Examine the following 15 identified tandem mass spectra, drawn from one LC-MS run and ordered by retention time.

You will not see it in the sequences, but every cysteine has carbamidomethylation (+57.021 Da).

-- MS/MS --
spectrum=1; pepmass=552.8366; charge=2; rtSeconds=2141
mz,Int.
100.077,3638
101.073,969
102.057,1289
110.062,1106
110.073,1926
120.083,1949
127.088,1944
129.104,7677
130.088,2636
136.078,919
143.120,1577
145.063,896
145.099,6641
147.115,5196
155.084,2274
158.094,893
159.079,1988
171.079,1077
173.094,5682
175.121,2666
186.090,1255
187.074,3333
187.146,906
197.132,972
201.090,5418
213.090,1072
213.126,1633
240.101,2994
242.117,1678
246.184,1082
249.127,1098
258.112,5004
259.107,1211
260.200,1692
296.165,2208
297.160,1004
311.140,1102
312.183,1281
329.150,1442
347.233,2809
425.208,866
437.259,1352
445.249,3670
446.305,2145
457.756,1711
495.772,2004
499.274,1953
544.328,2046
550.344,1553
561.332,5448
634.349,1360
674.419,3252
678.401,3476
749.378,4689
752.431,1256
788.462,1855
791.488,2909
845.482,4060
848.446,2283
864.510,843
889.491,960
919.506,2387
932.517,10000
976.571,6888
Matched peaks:
| m/z | ion |
|---|---|
| 175.121 | y1 |
| 437.259 | y3 |
| 550.344 | y4 |
| 678.401 | y5 |
| 791.488 | y6 |
| 976.571 | y8 |
| 158.094 | y1-17 |
| 297.160 | b3-17 |
| 544.328 | parent-17^2 |
| 101.073 | imm. Q |
| 136.078 | imm. Y |
Best match: KGQIQIYVR
Confidence: highly likely, 90%
Alternatives: none
Modified residues: none; Share of listed intensity explained: 15%; Cleavages seen: 6 of 8; Observed mass: 1103.659 Da
Probably mixed in: ATSGNIDVTVK/2 at m/z 552.81, with y1 147.115, b2 173.094, y2 246.184, y3 347.233, y4 446.305, y5 561.332, y6 674.419, y7 788.462, y8 845.482, y9 932.517

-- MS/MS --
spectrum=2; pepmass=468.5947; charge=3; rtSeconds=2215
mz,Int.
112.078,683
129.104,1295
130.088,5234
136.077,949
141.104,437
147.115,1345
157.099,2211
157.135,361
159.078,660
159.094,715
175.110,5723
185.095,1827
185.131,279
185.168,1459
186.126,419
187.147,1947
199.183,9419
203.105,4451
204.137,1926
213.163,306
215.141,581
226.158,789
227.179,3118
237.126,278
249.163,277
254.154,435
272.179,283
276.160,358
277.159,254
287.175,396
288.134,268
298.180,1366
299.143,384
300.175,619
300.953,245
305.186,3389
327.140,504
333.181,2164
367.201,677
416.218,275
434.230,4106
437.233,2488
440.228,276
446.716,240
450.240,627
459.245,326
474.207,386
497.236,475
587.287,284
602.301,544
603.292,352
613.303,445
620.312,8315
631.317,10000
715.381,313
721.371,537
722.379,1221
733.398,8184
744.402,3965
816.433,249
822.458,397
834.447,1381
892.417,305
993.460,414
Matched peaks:
| m/z | ion |
|---|---|
| 892.417 | y8 |
| 446.716 | y8^2 |
| 993.460 | y9 |
| 497.236 | y9^2 |
| 227.179 | b2 |
| 199.183 | a2 |
Best match: LLALTTDDNSGKR
Confidence: highly likely, 90%
Alternatives: none
Modified residues: none; Share of listed intensity explained: 13%; Cleavages seen: 3 of 12; Observed mass: 1402.762 Da
Probably mixed in: TTIWTGEK/2 at m/z 468.25, with y1 147.115, b2 203.105, y3 333.181, y4 434.230, y5 620.312, y6 733.398

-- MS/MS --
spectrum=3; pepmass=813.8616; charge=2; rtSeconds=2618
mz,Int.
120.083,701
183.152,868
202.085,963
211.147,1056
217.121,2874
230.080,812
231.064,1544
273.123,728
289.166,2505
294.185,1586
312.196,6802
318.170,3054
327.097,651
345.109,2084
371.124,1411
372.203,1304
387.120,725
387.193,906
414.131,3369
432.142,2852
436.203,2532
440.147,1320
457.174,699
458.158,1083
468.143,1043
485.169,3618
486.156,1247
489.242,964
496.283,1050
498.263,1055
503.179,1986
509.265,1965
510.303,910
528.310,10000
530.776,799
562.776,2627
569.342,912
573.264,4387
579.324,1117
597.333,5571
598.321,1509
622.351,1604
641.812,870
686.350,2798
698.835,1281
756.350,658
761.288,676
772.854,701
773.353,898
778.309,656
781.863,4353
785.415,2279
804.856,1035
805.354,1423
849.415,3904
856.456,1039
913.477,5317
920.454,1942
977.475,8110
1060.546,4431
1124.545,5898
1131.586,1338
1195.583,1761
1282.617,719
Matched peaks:
| m/z | ion |
|---|---|
| 289.166 | y3 |
| 436.203 | y4 |
| 573.264 | y5 |
| 686.350 | y6 |
| 849.415 | y7 |
| 920.454 | y8 |
| 977.475 | y9 |
| 489.242 | y9^2 |
| 1124.545 | y10 |
| 562.776 | y10^2 |
| 1195.583 | y11 |
| 1282.617 | y12 |
| 641.812 | y12^2 |
| 698.835 | y13^2 |
| 756.350 | y14^2 |
| 231.064 | b2 |
| 345.109 | b3 |
| 432.142 | b4 |
| 503.179 | b5 |
| 778.309 | b8 |
| 372.203 | y4-64 |
| 509.265 | y5-64 |
| 622.351 | y6-64 |
| 785.415 | y7-64 |
| 856.456 | y8-64 |
| 913.477 | y9-64 |
| 1060.546 | y10-64 |
| 530.776 | y10-64^2 |
| 1131.586 | y11-64 |
| 327.097 | b3-18 |
| 414.131 | b4-18 |
| 485.169 | b5-18 |
| 486.156 | b5-17 |
| 761.288 | b8-17 |
| 781.863 | parent-64^2 |
| 804.856 | parent-18^2 |
| 805.354 | parent-17^2 |
| 202.085 | int(NS) |
| 230.080 | int(DN) |
| 273.123 | int(NSA) |
| 120.083 | imm. F |
Best match: DDNSAFGAYLHM(+15.99)GGR
Confidence: almost certain, 99%
Alternatives: none
Modified residues: oxidation on M12; Share of listed intensity explained: 66%; Cleavages seen: 12 of 14; Observed mass: 1625.709 Da

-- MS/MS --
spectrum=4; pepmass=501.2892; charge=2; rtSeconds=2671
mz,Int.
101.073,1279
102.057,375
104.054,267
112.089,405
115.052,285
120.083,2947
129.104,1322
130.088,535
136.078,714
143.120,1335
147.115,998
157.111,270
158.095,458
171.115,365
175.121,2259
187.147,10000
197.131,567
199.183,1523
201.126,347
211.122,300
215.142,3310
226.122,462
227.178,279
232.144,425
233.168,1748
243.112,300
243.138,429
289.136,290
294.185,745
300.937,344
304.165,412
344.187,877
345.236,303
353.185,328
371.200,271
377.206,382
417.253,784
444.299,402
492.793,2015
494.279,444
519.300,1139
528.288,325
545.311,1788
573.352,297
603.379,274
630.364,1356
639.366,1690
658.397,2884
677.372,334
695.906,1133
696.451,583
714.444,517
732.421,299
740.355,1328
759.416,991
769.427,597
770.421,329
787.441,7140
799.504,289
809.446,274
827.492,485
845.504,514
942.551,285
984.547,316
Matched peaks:
| m/z | ion |
|---|---|
| 175.121 | y1 |
| 304.165 | y2 |
| 417.253 | y3 |
| 545.311 | y4 |
| 658.397 | y5 |
| 787.441 | y6 |
| 215.142 | b2 |
| 344.187 | b3 |
| 157.111 | y1-18 |
| 158.095 | y1-17 |
| 528.288 | y4-17 |
| 769.427 | y6-18 |
| 770.421 | y6-17 |
| 197.131 | b2-18 |
| 809.446 | b7-18 |
| 187.147 | a2 |
| 243.138 | int(LE) |
| 353.185 | int(EIQ-18) |
| 371.200 | int(EIQ) |
| 101.073 | imm. Q |
| 102.057 | imm. E |
| 112.089 | imm. R-17 |
Best match: TLEIQLER
Confidence: highly likely, 90%
Alternatives: none
Modified residues: none; Share of listed intensity explained: 53%; Cleavages seen: 6 of 7; Observed mass: 1000.564 Da
Probably mixed in: RLEILAMR/2 at m/z 501.31, with b6 696.451, y6 732.421, b7 827.492, y7 845.504

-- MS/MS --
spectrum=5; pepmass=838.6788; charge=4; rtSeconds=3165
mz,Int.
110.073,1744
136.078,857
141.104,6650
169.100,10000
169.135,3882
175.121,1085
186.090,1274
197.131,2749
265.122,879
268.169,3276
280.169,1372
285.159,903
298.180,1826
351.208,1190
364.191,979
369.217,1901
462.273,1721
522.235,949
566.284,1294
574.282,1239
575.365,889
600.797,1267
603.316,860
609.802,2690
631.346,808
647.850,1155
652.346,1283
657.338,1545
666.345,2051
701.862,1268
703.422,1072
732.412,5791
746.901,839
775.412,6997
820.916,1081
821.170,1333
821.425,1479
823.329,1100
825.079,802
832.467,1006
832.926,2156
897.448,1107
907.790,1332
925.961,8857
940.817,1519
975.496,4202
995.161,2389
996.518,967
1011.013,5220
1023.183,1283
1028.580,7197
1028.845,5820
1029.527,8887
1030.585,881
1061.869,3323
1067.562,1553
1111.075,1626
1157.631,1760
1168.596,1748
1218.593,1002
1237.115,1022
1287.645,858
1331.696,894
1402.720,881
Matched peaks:
| m/z | ion |
|---|---|
| 175.121 | y1 |
| 462.273 | y4 |
| 575.365 | y5 |
| 703.422 | y6 |
| 832.467 | y7 |
| 1028.580 | y9 |
| 1157.631 | y10 |
| 647.850 | y11^2 |
| 746.901 | y13^2 |
| 775.412 | y14^2 |
| 832.926 | y15^2 |
| 897.448 | y16^2 |
| 925.961 | y17^2 |
| 975.496 | y18^2 |
| 1011.013 | y19^2 |
| 1067.562 | y20^2 |
| 1111.075 | y21^2 |
| 1168.596 | y22^2 |
| 1237.115 | y23^2 |
| 825.079 | y23^3 |
| 1287.645 | y24^2 |
| 907.790 | y25^3 |
| 940.817 | y26^3 |
| 995.161 | y27^3 |
| 1028.845 | y28^3 |
| 1061.869 | y29^3 |
| 820.916 | y30^4 |
| 169.100 | b2 |
| 268.169 | b3 |
| 369.217 | b4 |
| 631.346 | b6 |
| 566.284 | b10^2 |
| 1218.593 | b11 |
| 609.802 | b11^2 |
| 666.345 | b12^2 |
| 1402.720 | b13 |
| 701.862 | b13^2 |
| 351.208 | b4-18 |
| 600.797 | b11-18^2 |
| 657.338 | b12-18^2 |
| 141.104 | a2 |
| 169.135 | int(PV-28) |
| 197.131 | int(PV) |
| 265.122 | int(TY) |
| 280.169 | int(PVT-18) |
| 298.180 | int(PVT) |
| 364.191 | int(VTY) |
| 110.073 | imm. H |
| 136.078 | imm. Y |
| 821.170 | y30^4 iso1 |
| 821.425 | y30^4 iso2 |
Best match: APVTYVFTHDSIAVGEDGPTHEPVEQLSSLR
Confidence: almost certain, 99%
Alternatives: none
Modified residues: none; Share of listed intensity explained: 82%; Cleavages seen: 26 of 30; Observed mass: 3350.686 Da

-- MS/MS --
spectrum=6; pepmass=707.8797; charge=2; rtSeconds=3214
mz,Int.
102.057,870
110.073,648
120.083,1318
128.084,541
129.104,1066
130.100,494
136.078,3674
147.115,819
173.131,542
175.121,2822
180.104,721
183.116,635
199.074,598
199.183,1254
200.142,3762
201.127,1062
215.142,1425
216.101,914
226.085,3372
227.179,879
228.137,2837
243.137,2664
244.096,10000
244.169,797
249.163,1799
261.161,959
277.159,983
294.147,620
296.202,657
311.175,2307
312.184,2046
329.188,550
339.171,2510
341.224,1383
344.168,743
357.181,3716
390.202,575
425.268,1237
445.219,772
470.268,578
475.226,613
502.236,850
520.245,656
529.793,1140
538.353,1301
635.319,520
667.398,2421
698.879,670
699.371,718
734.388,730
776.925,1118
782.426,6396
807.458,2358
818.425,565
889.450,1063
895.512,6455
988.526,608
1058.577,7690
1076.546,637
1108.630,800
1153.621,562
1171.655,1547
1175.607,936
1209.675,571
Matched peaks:
| m/z | ion |
|---|---|
| 175.121 | y1 |
| 312.184 | y2 |
| 425.268 | y3 |
| 538.353 | y4 |
| 667.398 | y5 |
| 782.426 | y6 |
| 895.512 | y7 |
| 1058.577 | y8 |
| 529.793 | y8^2 |
| 1171.655 | y9 |
| 244.096 | b2 |
| 357.181 | b3 |
| 520.245 | b4 |
| 226.085 | b2-18 |
| 339.171 | b3-18 |
| 502.236 | b4-18 |
| 102.057 | a1 |
| 216.101 | a2 |
| 329.188 | a3 |
| 698.879 | parent-18^2 |
| 699.371 | parent-17^2 |
| 199.183 | int(LL-28) |
| 200.142 | int(NI-28) |
| 215.142 | int(EL-28) |
| 227.179 | int(LL) |
| 228.137 | int(NI) |
| 243.137 | int(EL) |
| 249.163 | int(IY-28) |
| 277.159 | int(IY) |
| 110.073 | imm. H |
| 136.078 | imm. Y |
Best match: ENIYIDELLHR
Confidence: almost certain, 99%
Alternatives: none
Modified residues: none; Share of listed intensity explained: 73%; Cleavages seen: 9 of 10; Observed mass: 1413.745 Da

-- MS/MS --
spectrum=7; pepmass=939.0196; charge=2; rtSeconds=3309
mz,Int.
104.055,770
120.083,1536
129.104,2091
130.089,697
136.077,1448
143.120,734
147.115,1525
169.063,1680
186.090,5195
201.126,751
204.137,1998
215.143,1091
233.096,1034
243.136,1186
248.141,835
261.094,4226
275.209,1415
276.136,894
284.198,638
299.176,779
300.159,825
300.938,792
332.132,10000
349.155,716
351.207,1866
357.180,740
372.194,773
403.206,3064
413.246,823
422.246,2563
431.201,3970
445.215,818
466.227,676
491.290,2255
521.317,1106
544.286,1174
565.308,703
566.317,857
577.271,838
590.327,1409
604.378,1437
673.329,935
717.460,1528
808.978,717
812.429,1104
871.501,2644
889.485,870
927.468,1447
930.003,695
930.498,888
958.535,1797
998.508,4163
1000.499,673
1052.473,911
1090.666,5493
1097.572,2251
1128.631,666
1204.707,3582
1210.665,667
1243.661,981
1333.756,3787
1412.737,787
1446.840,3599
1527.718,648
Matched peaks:
| m/z | ion |
|---|---|
| 147.115 | y1 |
| 275.209 | y2 |
| 491.290 | y4 |
| 604.378 | y5 |
| 717.460 | y6 |
| 1090.666 | y9 |
| 1204.707 | y10 |
| 1333.756 | y11 |
| 1446.840 | y12 |
| 808.978 | y14^2 |
| 261.094 | b2 |
| 332.132 | b3 |
| 431.201 | b4 |
| 544.286 | b5 |
| 673.329 | b6 |
| 129.104 | y1-18 |
| 130.089 | y1-17 |
| 233.096 | a2 |
| 403.206 | a4 |
| 930.498 | parent-17^2 |
| 215.143 | int(IT) |
| 243.136 | int(LE) |
| 284.198 | int(AVL) |
| 300.159 | int(EAV) |
| 357.180 | int(LEN) |
| 413.246 | int(EAVL) |
| 104.055 | imm. M |
| 136.077 | imm. Y |
Best match: MEAVLENPYILITDKK
Confidence: almost certain, 99%
Alternatives: none
Modified residues: none; Share of listed intensity explained: 56%; Cleavages seen: 11 of 15; Observed mass: 1876.025 Da

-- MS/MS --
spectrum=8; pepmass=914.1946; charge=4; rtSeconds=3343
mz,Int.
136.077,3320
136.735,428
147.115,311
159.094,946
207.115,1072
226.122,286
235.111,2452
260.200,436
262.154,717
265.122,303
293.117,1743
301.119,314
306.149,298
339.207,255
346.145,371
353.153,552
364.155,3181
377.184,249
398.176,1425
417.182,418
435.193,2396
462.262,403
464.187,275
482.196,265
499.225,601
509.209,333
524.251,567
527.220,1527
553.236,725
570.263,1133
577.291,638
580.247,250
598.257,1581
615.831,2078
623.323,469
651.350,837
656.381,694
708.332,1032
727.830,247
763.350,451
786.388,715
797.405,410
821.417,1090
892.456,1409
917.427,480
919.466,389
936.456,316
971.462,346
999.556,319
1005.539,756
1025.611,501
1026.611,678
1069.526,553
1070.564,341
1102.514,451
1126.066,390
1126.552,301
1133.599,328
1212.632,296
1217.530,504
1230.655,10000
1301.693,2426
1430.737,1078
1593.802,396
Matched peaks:
| m/z | ion |
|---|---|
| 262.154 | y2 |
| 377.184 | y3 |
| 524.251 | y4 |
| 623.323 | y5 |
| 786.388 | y6 |
| 917.427 | y7 |
| 1102.514 | y9 |
| 1217.530 | y10 |
| 1212.632 | b12 |
| 919.466 | b18^2 |
| 1069.526 | b21^2 |
| 1126.066 | b22^2 |
| 136.077 | imm. Y |
| 159.094 | imm. W |
Best match: DVGQLHGGIATYGKDPEVQGDLWDGQMYVFDSR
Confidence: highly likely, 90%
Alternatives: none
Modified residues: none; Share of listed intensity explained: 17%; Cleavages seen: 12 of 32; Observed mass: 3652.749 Da
Probably mixed in: YAYEAPQLALMDSDLK/2 at m/z 914.46, with y1 147.115, b2 235.111, y2 260.200, b3 398.176, y4 462.262, b4 527.220, y5 577.291, b5 598.257, y6 708.332, y7 821.417, y8 892.456, b8 936.456, y9 1005.539, y10 1133.599, y11 1230.655, y12 1301.693, y13 1430.737, y14 1593.802

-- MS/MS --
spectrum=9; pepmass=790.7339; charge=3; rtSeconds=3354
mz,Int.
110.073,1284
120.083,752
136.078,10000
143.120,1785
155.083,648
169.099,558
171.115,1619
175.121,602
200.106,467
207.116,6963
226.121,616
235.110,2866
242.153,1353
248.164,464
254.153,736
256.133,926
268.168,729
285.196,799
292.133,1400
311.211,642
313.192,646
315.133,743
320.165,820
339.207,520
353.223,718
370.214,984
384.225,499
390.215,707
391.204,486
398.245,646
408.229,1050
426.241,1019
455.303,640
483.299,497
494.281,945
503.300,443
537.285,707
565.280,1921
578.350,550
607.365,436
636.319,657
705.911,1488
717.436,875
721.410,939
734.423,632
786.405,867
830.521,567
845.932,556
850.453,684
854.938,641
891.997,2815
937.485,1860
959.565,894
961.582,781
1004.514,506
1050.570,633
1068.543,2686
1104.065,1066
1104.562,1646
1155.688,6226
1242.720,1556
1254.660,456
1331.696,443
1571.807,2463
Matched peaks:
| m/z | ion |
|---|---|
| 175.121 | y1 |
| 494.281 | y4 |
| 607.365 | y5 |
| 721.410 | y6 |
| 850.453 | y7 |
| 937.485 | y8 |
| 1050.570 | y9 |
| 1254.660 | y11 |
| 1571.807 | y14 |
| 786.405 | y14^2 |
| 854.938 | y15^2 |
| 1004.514 | y18^2 |
| 1068.543 | y20^2 |
| 1104.065 | y21^2 |
| 235.110 | b2 |
| 292.133 | b3 |
| 845.932 | y15-18^2 |
| 207.116 | a2 |
| 155.083 | int(PG) |
| 200.106 | int(AGA) |
| 315.133 | int(AGAD) |
| 320.165 | int(TFA) |
| 110.073 | imm. H |
| 120.083 | imm. F |
| 136.078 | imm. Y |
| 1104.562 | y21^2 iso1 |
Best match: YAGADAIHPGYGFLSENLTFAR
Confidence: almost certain, 99%
Alternatives: none
Modified residues: none; Share of listed intensity explained: 52%; Cleavages seen: 14 of 21; Observed mass: 2369.180 Da
Probably mixed in: LGPASPVEITLLSQR/2 at m/z 790.96, with b2 171.115, b3 268.168, b4 339.207, y3 390.215, b5 426.241, y4 503.300, y6 717.436, y7 830.521, y8 959.565, y10 1155.688, y11 1242.720

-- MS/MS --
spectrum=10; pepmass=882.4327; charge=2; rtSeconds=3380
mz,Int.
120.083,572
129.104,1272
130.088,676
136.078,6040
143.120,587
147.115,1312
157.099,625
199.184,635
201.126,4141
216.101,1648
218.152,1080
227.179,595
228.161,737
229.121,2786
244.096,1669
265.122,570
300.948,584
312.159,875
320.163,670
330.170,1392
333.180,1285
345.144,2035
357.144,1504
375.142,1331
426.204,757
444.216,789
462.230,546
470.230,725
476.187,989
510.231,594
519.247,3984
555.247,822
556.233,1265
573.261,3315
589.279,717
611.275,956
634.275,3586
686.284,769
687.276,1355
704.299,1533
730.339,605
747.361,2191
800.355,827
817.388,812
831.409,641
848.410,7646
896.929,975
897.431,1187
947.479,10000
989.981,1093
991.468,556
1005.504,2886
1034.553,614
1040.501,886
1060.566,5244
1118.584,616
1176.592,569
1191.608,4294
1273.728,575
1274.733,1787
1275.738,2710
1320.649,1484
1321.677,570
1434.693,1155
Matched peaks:
| m/z | ion |
|---|---|
| 147.115 | y1 |
| 218.152 | y2 |
| 333.180 | y3 |
| 462.230 | y4 |
| 519.247 | y5 |
| 634.275 | y6 |
| 747.361 | y7 |
| 848.410 | y8 |
| 947.479 | y9 |
| 1060.566 | y10 |
| 1191.608 | y11 |
| 1320.649 | y12 |
| 1434.693 | y13 |
| 229.121 | b2 |
| 330.170 | b3 |
| 444.216 | b4 |
| 573.261 | b5 |
| 704.299 | b6 |
| 817.388 | b7 |
| 129.104 | y1-18 |
| 130.088 | y1-17 |
| 730.339 | y7-17 |
| 312.159 | b3-18 |
| 426.204 | b4-18 |
| 555.247 | b5-18 |
| 556.233 | b5-17 |
| 686.284 | b6-18 |
| 687.276 | b6-17 |
| 800.355 | b7-17 |
| 201.126 | a2 |
| 216.101 | int(TN) |
| 244.096 | int(NE) |
| 345.144 | int(TNE) |
| 476.187 | int(TNEM) |
Best match: DLTNEMIVTIDGEDAK
Confidence: almost certain, 99%
Alternatives: none
Modified residues: none; Share of listed intensity explained: 69%; Cleavages seen: 14 of 15; Observed mass: 1762.851 Da

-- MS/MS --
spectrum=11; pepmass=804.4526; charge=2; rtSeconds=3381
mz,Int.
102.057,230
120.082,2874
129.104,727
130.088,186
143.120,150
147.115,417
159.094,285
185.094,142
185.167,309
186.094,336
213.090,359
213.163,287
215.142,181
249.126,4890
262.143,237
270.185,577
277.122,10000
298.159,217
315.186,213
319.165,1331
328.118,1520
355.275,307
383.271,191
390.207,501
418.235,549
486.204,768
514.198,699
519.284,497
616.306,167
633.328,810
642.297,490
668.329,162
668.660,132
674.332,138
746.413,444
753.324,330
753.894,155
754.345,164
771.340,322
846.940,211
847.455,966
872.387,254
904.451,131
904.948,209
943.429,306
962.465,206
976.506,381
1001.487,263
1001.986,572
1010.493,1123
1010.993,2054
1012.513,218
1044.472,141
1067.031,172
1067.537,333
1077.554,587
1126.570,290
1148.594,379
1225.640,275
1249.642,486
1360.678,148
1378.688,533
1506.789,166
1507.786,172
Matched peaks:
| m/z | ion |
|---|---|
| 147.115 | y1 |
| 1126.570 | y10 |
| 1225.640 | y11 |
| 213.163 | b2 |
| 270.185 | b3 |
| 383.271 | b4 |
| 129.104 | y1-18 |
| 130.088 | y1-17 |
| 746.413 | y14-17^2 |
| 185.167 | a2 |
| 355.275 | a4 |
| 120.082 | imm. F |
Best match: VLGIVNGTTNFMLTK
Confidence: highly likely, 90%
Alternatives: none
Modified residues: none; Share of listed intensity explained: 16%; Cleavages seen: 5 of 14; Observed mass: 1606.891 Da

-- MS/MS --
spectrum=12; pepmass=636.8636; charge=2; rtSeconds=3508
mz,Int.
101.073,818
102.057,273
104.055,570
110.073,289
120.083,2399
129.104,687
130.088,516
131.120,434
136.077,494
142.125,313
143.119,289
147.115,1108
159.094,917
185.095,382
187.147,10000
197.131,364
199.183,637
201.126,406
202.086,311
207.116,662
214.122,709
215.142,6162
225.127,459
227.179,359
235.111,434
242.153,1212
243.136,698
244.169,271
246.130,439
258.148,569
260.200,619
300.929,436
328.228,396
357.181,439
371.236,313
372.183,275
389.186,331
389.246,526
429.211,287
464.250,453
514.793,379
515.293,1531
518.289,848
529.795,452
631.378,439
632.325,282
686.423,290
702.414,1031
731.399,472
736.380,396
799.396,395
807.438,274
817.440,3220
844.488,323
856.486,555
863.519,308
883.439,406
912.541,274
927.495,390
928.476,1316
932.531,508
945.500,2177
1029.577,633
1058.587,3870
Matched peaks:
| m/z | ion |
|---|---|
| 147.115 | y1 |
| 260.200 | y2 |
| 389.246 | y3 |
| 518.289 | y4 |
| 631.378 | y5 |
| 702.414 | y6 |
| 817.440 | y7 |
| 945.500 | y8 |
| 1058.587 | y9 |
| 529.795 | y9^2 |
| 215.142 | b2 |
| 328.228 | b3 |
| 129.104 | y1-18 |
| 130.088 | y1-17 |
| 371.236 | y3-18 |
| 927.495 | y8-18 |
| 928.476 | y8-17 |
| 464.250 | y8-18^2 |
| 197.131 | b2-18 |
| 187.147 | a2 |
| 199.183 | int(II-28) |
| 225.127 | int(IE-18) |
| 227.179 | int(II) |
| 242.153 | int(IQ) |
| 243.136 | int(IE) |
| 357.181 | int(IQD) |
| 372.183 | int(IEE) |
| 101.073 | imm. Q |
| 102.057 | imm. E |
Best match: TIIQDAIEELK
Confidence: almost certain, 99%
Alternatives: none
Modified residues: none; Share of listed intensity explained: 69%; Cleavages seen: 9 of 10; Observed mass: 1271.713 Da

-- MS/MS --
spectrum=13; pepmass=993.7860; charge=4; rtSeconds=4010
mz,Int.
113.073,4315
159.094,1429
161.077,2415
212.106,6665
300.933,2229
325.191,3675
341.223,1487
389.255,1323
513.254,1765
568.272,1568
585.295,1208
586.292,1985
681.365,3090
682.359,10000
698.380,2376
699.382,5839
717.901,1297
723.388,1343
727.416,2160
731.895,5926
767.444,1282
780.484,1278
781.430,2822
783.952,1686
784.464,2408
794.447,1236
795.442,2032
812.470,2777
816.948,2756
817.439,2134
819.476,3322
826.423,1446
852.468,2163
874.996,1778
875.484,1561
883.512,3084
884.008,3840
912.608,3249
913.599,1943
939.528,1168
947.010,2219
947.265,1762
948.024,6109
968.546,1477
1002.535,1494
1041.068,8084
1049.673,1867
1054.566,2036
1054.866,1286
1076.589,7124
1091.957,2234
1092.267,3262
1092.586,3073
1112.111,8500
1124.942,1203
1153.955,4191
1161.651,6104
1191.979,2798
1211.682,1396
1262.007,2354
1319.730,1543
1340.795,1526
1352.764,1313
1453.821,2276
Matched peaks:
| m/z | ion |
|---|---|
| 389.255 | y3 |
| 912.608 | y8 |
| 1049.673 | y9 |
| 1352.764 | y12 |
| 1453.821 | y13 |
| 727.416 | y13^2 |
| 783.952 | y14^2 |
| 819.476 | y15^2 |
| 883.512 | y16^2 |
| 948.024 | y17^2 |
| 1041.068 | y18^2 |
| 1076.589 | y19^2 |
| 1112.111 | y20^2 |
| 1161.651 | y21^2 |
| 1124.942 | y31^3 |
| 1153.955 | y32^3 |
| 1262.007 | y35^3 |
| 513.254 | b5 |
| 968.546 | b9 |
| 874.996 | y16-17^2 |
| 939.528 | y17-17^2 |
| 161.077 | a2 |
| 325.191 | int(PNL) |
| 341.223 | int(VVAA) |
| 159.094 | imm. W |
| 884.008 | y16^2 iso1 |
Best match: GMPNLSVIRPADGNEVVAAWEQAITSTDHPTILVLTR
Confidence: highly likely, 90%
Alternatives: none
Modified residues: none; Share of listed intensity explained: 46%; Cleavages seen: 17 of 36; Observed mass: 3971.115 Da

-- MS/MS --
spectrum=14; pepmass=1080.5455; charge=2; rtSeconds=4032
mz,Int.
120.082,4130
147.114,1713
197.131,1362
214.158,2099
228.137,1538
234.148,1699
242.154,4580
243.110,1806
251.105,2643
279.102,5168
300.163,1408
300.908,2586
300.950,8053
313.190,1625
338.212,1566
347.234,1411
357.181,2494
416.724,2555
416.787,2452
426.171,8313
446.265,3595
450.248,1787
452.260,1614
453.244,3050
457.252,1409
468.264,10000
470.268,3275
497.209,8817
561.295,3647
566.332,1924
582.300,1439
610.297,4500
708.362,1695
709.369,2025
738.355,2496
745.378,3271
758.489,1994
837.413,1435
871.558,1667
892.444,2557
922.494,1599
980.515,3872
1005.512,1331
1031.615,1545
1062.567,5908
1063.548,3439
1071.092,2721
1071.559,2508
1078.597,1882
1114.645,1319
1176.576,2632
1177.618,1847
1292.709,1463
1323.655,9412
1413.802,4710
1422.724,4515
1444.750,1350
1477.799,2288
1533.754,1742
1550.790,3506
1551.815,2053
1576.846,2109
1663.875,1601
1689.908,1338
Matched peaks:
| m/z | ion |
|---|---|
| 147.114 | y1 |
| 234.148 | y2 |
| 468.264 | y4 |
| 745.378 | y7 |
| 892.444 | y8 |
| 1005.512 | y9 |
| 1062.567 | y10 |
| 1176.576 | y11 |
| 1323.655 | y12 |
| 1422.724 | y13 |
| 1550.790 | y14 |
| 1663.875 | y15 |
| 279.102 | b2 |
| 426.171 | b3 |
| 497.209 | b4 |
| 610.297 | b5 |
| 738.355 | b6 |
| 837.413 | b7 |
| 450.248 | y4-18 |
| 1533.754 | y14-17 |
| 251.105 | a2 |
| 582.300 | a5 |
| 214.158 | int(LQ-28) |
| 228.137 | int(QV) |
| 242.154 | int(LQ) |
| 313.190 | int(ALQ) |
| 120.082 | imm. F |
Best match: DYFALQVFNGLFGGYPHSK
Confidence: almost certain, 99%
Alternatives: none
Modified residues: none; Share of listed intensity explained: 53%; Cleavages seen: 14 of 18; Observed mass: 2159.076 Da

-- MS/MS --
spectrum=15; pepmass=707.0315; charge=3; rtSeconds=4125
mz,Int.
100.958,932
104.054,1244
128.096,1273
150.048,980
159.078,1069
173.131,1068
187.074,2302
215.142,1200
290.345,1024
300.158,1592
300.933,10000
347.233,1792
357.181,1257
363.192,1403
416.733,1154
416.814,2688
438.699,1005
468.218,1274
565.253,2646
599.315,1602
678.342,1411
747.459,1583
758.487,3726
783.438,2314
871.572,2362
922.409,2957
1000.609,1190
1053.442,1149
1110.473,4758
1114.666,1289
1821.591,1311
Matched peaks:
| m/z | ion |
|---|---|
| 363.192 | y3 |
| 565.253 | y5 |
| 678.342 | y6 |
| 922.409 | y8 |
| 1053.442 | y9 |
| 1110.473 | y10 |
| 599.315 | b5 |
| 783.438 | b7 |
| 468.218 | b4-18 |
| 215.142 | a2 |
| 357.181 | int(LQD) |
| 104.054 | imm. M |
Best match: ELQDIIAILGMDELSDSEK
Confidence: highly likely, 90%
Alternatives: none
Modified residues: none; Share of listed intensity explained: 38%; Cleavages seen: 8 of 18; Observed mass: 2118.073 Da

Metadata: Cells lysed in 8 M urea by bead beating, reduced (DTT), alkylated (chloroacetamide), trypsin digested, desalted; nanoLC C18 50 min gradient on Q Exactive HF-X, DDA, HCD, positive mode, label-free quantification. Sample conditions: material: bacterial cells; medium: meat simulation medium; time: exponential growth phase. Digestion: trypsin. Precursors were fragmented using HCD; instrument: Q Exactive HF-X.